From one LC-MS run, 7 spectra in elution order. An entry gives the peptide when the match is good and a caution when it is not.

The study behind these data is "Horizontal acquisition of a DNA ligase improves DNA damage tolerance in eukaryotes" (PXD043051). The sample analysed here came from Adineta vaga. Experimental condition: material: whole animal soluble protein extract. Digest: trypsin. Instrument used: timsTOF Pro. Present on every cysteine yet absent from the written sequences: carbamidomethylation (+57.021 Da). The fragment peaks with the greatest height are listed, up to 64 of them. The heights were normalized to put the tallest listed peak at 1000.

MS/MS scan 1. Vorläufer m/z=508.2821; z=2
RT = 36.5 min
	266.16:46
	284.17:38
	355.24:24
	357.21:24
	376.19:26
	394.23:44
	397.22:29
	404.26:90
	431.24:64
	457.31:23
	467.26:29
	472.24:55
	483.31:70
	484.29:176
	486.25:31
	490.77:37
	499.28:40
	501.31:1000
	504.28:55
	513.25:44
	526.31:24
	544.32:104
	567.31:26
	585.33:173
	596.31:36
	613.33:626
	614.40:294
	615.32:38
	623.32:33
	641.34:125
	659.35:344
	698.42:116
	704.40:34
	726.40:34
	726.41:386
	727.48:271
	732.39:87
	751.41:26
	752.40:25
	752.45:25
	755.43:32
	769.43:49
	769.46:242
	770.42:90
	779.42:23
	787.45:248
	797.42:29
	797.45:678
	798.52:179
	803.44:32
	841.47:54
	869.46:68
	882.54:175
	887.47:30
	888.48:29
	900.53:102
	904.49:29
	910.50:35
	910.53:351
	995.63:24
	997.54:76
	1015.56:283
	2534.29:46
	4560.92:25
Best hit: DLKDLFHK
Probability correct: 99%
Chemical formula: C47H74N12O13 | Calculated mass: 1014.5498 Da | Mass error: -0.2 ppm | Explained intensity: 25% | Precursor neutral mass: 1014.550 Da | Stretches of unproven order: none
Annotated peaks:
	266.16:46 [?]
	284.17:38 [y2]
	355.24:24 [?]
	357.21:24 [b3]
	376.19:26 [int. DLF]
	394.23:44 [y6 2+]
	397.22:29 [?]
	404.26:90 [?]
	431.24:64 [y3]
	457.31:23 [?]
	467.26:29 [?]
	472.24:55 [b4]
	483.31:70 [?]
	484.29:176 [?]
	486.25:31 [?]
	490.77:37 [?]
	499.28:40 [p-H2O 2+]
	501.31:1000 [?]
	504.28:55 [int. KDLF]
	513.25:44 [?]
	526.31:24 [y4-H2O]
	544.32:104 [y4]
	567.31:26 [b5-H2O]
	585.33:173 [?]
	596.31:36 [?]
	613.33:626 [?]
	614.40:294 [?]
	615.32:38 [?]
	623.32:33 [?]
	641.34:125 [y5-H2O]
	659.35:344 [y5]
	698.42:116 [?]
	704.40:34 [a6]
	726.40:34 [?]
	726.41:386 [?]
	727.48:271 [?]
	732.39:87 [b6]
	751.41:26 [?]
	752.40:25 [?]
	752.45:25 [?]
	755.43:32 [?]
	769.43:49 [y6-H2O]
	769.46:242 [?]
	770.42:90 [y6-NH3]
	779.42:23 [?]
	787.45:248 [y6]
	797.42:29 [?]
	797.45:678 [?]
	798.52:179 [?]
	803.44:32 [?]
	841.47:54 [?]
	869.46:68 [b7]
	882.54:175 [?]
	887.47:30 [?]
	888.48:29 [?]
	900.53:102 [y7]
	904.49:29 [?]
	910.50:35 [?]
	910.53:351 [?]
	995.63:24 [?]
	997.54:76 [?]
	1015.56:283 [p]
	2534.29:46 [?]
	4560.92:25 [?]
Probably mixed in: RVVEEIAIIPTKR (3+), giving b3 355.24, y3 404.26, b4 484.29, y4 501.31, b5 613.33, y5 614.40, b6 726.41, y6 727.48, b7 797.45, y7 798.52, b8 910.53

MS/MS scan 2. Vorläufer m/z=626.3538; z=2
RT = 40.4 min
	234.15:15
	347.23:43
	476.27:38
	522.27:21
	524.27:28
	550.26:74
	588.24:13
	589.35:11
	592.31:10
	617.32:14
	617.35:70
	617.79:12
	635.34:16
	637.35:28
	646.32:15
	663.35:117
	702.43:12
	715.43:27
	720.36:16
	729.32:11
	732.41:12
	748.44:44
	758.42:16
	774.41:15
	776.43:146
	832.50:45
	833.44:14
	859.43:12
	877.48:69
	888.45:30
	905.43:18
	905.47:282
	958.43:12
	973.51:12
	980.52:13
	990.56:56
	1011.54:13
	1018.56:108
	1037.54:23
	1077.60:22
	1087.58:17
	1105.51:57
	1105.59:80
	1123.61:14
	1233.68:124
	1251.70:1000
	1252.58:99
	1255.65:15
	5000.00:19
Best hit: RYTELLELSK
Probability correct: 98%
Chemical formula: C56H94N14O18 | Calculated mass: 1250.6871 Da | Mass error: +4.8 ppm | Explained intensity: 76% | Precursor neutral mass: 1250.693 Da | Stretches of unproven order: R1-E4
Annotated peaks:
	234.15:15 [y2]
	347.23:43 [y3]
	476.27:38 [y4]
	522.27:21 [?]
	524.27:28 [?]
	550.26:74 [b4]
	588.24:13 [?]
	589.35:11 [y5]
	592.31:10 [?]
	617.32:14 [?]
	617.35:70 [p-H2O 2+]
	617.79:12 [?]
	635.34:16 [?]
	637.35:28 [?]
	646.32:15 [b5-NH3]
	663.35:117 [b5]
	702.43:12 [y6]
	715.43:27 [?]
	720.36:16 [?]
	729.32:11 [?]
	732.41:12 [?]
	748.44:44 [a6]
	758.42:16 [b6-H2O]
	774.41:15 [?]
	776.43:146 [b6]
	832.50:45 [?]
	833.44:14 [?]
	859.43:12 [?]
	877.48:69 [a7]
	888.45:30 [b7-NH3]
	905.43:18 [?]
	905.47:282 [b7]
	958.43:12 [?]
	973.51:12 [?]
	980.52:13 [?]
	990.56:56 [a8]
	1011.54:13 [?]
	1018.56:108 [b8]
	1037.54:23 [?]
	1077.60:22 [a9]
	1087.58:17 [b9-H2O]
	1105.51:57 [?]
	1105.59:80 [b9]
	1123.61:14 [?]
	1233.68:124 [?]
	1251.70:1000 [p]
	1252.58:99 [?]
	1255.65:15 [?]
	5000.00:19 [?]

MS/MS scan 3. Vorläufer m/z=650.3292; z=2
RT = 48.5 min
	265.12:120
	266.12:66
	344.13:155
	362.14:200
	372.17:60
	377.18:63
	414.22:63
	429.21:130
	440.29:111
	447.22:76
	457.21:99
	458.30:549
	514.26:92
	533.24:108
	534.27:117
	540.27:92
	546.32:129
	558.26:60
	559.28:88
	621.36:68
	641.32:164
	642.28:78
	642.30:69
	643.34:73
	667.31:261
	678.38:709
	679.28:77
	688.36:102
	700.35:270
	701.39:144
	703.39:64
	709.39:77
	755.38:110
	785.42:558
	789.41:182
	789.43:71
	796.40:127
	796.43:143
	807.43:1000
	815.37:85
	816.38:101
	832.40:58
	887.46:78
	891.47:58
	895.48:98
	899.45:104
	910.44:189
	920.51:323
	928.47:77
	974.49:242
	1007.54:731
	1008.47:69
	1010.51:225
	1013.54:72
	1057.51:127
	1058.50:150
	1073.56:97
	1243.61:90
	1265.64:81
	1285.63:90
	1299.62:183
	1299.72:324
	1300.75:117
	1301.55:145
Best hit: EYSIEGYPTIK
Probability correct: 65%
Other contenders: EYSIEGYPTLK 35%
Leucine and isoleucine cannot be told apart here.
Precursor neutral mass: 1298.644 Da
Annotated peaks (top candidate):
	265.12:120 [a2]
	266.12:66 [?]
	344.13:155 [?]
	362.14:200 [b3-H2O]
	372.17:60 [?]
	377.18:63 [?]
	414.22:63 [?]
	429.21:130 [?]
	440.29:111 [y4-H2O]
	447.22:76 [?]
	457.21:99 [?]
	458.30:549 [y4]
	514.26:92 [?]
	533.24:108 [?]
	534.27:117 [?]
	540.27:92 [?]
	546.32:129 [?]
	558.26:60 [?]
	559.28:88 [?]
	621.36:68 [y5]
	641.32:164 [p-H2O 2+]
	642.28:78 [?]
	642.30:69 [?]
	643.34:73 [?]
	667.31:261 [?]
	678.38:709 [y6]
	679.28:77 [?]
	688.36:102 [?]
	700.35:270 [?]
	701.39:144 [?]
	703.39:64 [?]
	709.39:77 [?]
	755.38:110 [?]
	785.42:558 [?]
	789.41:182 [y7-H2O]
	789.43:71 [?]
	796.40:127 [?]
	796.43:143 [?]
	807.43:1000 [y7]
	815.37:85 [?]
	816.38:101 [?]
	832.40:58 [?]
	887.46:78 [?]
	891.47:58 [?]
	895.48:98 [?]
	899.45:104 [?]
	910.44:189 [?]
	920.51:323 [y8]
	928.47:77 [?]
	974.49:242 [?]
	1007.54:731 [y9]
	1008.47:69 [?]
	1010.51:225 [?]
	1013.54:72 [?]
	1057.51:127 [?]
	1058.50:150 [?]
	1073.56:97 [?]
	1243.61:90 [?]
	1265.64:81 [?]
	1285.63:90 [?]
	1299.62:183 [?]
	1299.72:324 [?]
	1300.75:117 [?]
	1301.55:145 [?]

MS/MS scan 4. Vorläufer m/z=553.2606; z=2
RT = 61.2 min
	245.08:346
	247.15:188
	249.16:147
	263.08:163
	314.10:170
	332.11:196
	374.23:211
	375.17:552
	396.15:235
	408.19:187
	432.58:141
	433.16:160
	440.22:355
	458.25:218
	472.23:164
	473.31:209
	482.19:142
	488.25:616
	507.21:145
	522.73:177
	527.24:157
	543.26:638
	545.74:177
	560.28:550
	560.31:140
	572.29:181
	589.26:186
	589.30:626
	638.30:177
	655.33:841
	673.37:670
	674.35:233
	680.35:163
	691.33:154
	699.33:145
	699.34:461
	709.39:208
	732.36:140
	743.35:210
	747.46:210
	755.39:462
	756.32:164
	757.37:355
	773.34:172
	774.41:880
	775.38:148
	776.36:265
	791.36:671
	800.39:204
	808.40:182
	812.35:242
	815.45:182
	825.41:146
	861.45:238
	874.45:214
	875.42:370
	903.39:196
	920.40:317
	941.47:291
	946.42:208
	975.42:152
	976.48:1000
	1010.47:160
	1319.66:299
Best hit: EDSTIDRNR
Probability correct: 35%
Precursor neutral mass: 1104.507 Da
Annotated peaks:
	245.08:346 [b2]
	247.15:188 [?]
	249.16:147 [?]
	263.08:163 [?]
	314.10:170 [b3-H2O]
	332.11:196 [b3]
	374.23:211 [?]
	375.17:552 [?]
	396.15:235 [?]
	408.19:187 [?]
	432.58:141 [?]
	433.16:160 [b4]
	440.22:355 [?]
	458.25:218 [?]
	472.23:164 [?]
	473.31:209 [?]
	482.19:142 [?]
	488.25:616 [?]
	507.21:145 [?]
	522.73:177 [?]
	527.24:157 [?]
	543.26:638 [y4-NH3]
	545.74:177 [?]
	560.28:550 [y4]
	560.31:140 [?]
	572.29:181 [?]
	589.26:186 [?]
	589.30:626 [?]
	638.30:177 [?]
	655.33:841 [?]
	673.37:670 [y5]
	674.35:233 [?]
	680.35:163 [?]
	691.33:154 [?]
	699.33:145 [?]
	699.34:461 [?]
	709.39:208 [?]
	732.36:140 [?]
	743.35:210 [?]
	747.46:210 [?]
	755.39:462 [?]
	756.32:164 [?]
	757.37:355 [?]
	773.34:172 [?]
	774.41:880 [y6]
	775.38:148 [?]
	776.36:265 [?]
	791.36:671 [?]
	800.39:204 [?]
	808.40:182 [?]
	812.35:242 [?]
	815.45:182 [?]
	825.41:146 [?]
	861.45:238 [y7]
	874.45:214 [?]
	875.42:370 [?]
	903.39:196 [?]
	920.40:317 [?]
	941.47:291 [?]
	946.42:208 [?]
	975.42:152 [?]
	976.48:1000 [y8]
	1010.47:160 [?]
	1319.66:299 [?]

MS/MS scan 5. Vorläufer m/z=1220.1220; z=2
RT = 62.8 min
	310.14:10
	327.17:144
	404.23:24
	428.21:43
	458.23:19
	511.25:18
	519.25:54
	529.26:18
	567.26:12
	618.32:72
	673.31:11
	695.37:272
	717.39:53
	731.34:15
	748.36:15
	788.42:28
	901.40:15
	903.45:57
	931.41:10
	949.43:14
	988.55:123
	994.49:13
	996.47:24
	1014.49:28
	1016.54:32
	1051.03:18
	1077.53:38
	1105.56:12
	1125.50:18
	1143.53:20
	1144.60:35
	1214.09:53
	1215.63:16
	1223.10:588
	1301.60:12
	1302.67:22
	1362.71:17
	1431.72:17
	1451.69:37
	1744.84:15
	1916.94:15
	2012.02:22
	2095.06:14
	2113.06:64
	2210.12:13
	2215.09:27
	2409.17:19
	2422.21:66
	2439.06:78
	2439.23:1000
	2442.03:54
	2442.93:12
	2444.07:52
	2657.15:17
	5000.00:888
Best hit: FGNSQSLSNKPNYPPIPGITPPN
Probability correct: 60%
Precursor neutral mass: 2438.229 Da
Annotated peaks:
	310.14:10 [y3-NH3]
	327.17:144 [y3]
	404.23:24 [?]
	428.21:43 [y4]
	458.23:19 [?]
	511.25:18 [?]
	519.25:54 [?]
	529.26:18 [?]
	567.26:12 [?]
	618.32:72 [?]
	673.31:11 [?]
	695.37:272 [y7]
	717.39:53 [?]
	731.34:15 [?]
	748.36:15 [?]
	788.42:28 [?]
	901.40:15 [?]
	903.45:57 [?]
	931.41:10 [?]
	949.43:14 [?]
	988.55:123 [?]
	994.49:13 [?]
	996.47:24 [?]
	1014.49:28 [?]
	1016.54:32 [?]
	1051.03:18 [?]
	1077.53:38 [?]
	1105.56:12 [b21 2+]
	1125.50:18 [?]
	1143.53:20 [b11-NH3]
	1144.60:35 [?]
	1214.09:53 [?]
	1215.63:16 [?]
	1223.10:588 [?]
	1301.60:12 [?]
	1302.67:22 [?]
	1362.71:17 [?]
	1431.72:17 [?]
	1451.69:37 [?]
	1744.84:15 [?]
	1916.94:15 [?]
	2012.02:22 [b19]
	2095.06:14 [b20-H2O]
	2113.06:64 [b20]
	2210.12:13 [b21]
	2215.09:27 [?]
	2409.17:19 [?]
	2422.21:66 [?]
	2439.06:78 [?]
	2439.23:1000 [p]
	2442.03:54 [?]
	2442.93:12 [?]
	2444.07:52 [?]
	2657.15:17 [?]
	5000.00:888 [?]

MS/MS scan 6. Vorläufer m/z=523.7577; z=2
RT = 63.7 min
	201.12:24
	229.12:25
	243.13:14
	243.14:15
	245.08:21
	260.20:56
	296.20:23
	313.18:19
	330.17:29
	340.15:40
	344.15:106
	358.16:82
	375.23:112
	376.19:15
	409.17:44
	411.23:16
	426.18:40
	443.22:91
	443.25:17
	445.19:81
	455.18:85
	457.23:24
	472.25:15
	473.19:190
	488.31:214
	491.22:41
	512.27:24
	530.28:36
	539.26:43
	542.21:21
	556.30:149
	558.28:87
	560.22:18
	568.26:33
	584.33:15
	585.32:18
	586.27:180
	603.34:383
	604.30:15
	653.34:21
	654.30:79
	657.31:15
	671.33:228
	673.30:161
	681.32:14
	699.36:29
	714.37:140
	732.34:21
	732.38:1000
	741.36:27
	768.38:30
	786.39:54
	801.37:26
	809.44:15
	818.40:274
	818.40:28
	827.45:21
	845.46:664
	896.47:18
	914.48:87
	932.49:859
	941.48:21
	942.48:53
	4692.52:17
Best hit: DLFDLMHR
Probability correct: 75%
Precursor neutral mass: 1045.501 Da
Annotated peaks:
	201.12:24 [a2]
	229.12:25 [b2]
	243.13:14 [?]
	243.14:15 [?]
	245.08:21 [?]
	260.20:56 [?]
	296.20:23 [?]
	313.18:19 [?]
	330.17:29 [?]
	340.15:40 [?]
	344.15:106 [?]
	358.16:82 [?]
	375.23:112 [?]
	376.19:15 [b3]
	409.17:44 [?]
	411.23:16 [?]
	426.18:40 [?]
	443.22:91 [y3]
	443.25:17 [?]
	445.19:81 [?]
	455.18:85 [?]
	457.23:24 [?]
	472.25:15 [?]
	473.19:190 [?]
	488.31:214 [?]
	491.22:41 [b4]
	512.27:24 [?]
	530.28:36 [?]
	539.26:43 [?]
	542.21:21 [?]
	556.30:149 [y4]
	558.28:87 [?]
	560.22:18 [?]
	568.26:33 [?]
	584.33:15 [?]
	585.32:18 [?]
	586.27:180 [?]
	603.34:383 [?]
	604.30:15 [b5]
	653.34:21 [?]
	654.30:79 [?]
	657.31:15 [?]
	671.33:228 [y5]
	673.30:161 [?]
	681.32:14 [?]
	699.36:29 [?]
	714.37:140 [?]
	732.34:21 [?]
	732.38:1000 [?]
	741.36:27 [?]
	768.38:30 [?]
	786.39:54 [?]
	801.37:26 [y6-NH3]
	809.44:15 [?]
	818.40:274 [y6]
	818.40:28 [?]
	827.45:21 [?]
	845.46:664 [?]
	896.47:18 [?]
	914.48:87 [?]
	932.49:859 [?]
	941.48:21 [?]
	942.48:53 [?]
	4692.52:17 [?]
Probably mixed in: LSIEDLDLK (2+), giving y2 260.20, y3 375.23, b4 443.25, y4 488.31, b5 558.28, y5 603.34, y6 732.38, b7 786.39, y7 845.46, y8 932.49

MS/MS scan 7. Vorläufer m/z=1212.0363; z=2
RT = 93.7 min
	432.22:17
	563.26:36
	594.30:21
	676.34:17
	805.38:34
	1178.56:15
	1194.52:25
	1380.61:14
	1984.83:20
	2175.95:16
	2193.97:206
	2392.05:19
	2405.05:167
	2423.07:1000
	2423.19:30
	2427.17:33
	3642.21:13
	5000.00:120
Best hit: QTPLGNWMDSDEMLEIMEKR
Probability correct: 60%
Precursor neutral mass: 2422.058 Da
Annotated peaks:
	432.22:17 [?]
	563.26:36 [?]
	594.30:21 [b6-NH3]
	676.34:17 [?]
	805.38:34 [?]
	1178.56:15 [?]
	1194.52:25 [?]
	1380.61:14 [?]
	1984.83:20 [?]
	2175.95:16 [y18-H2O]
	2193.97:206 [y18]
	2392.05:19 [?]
	2405.05:167 [?]
	2423.07:1000 [?]
	2423.19:30 [?]
	2427.17:33 [?]
	3642.21:13 [?]
	5000.00:120 [?]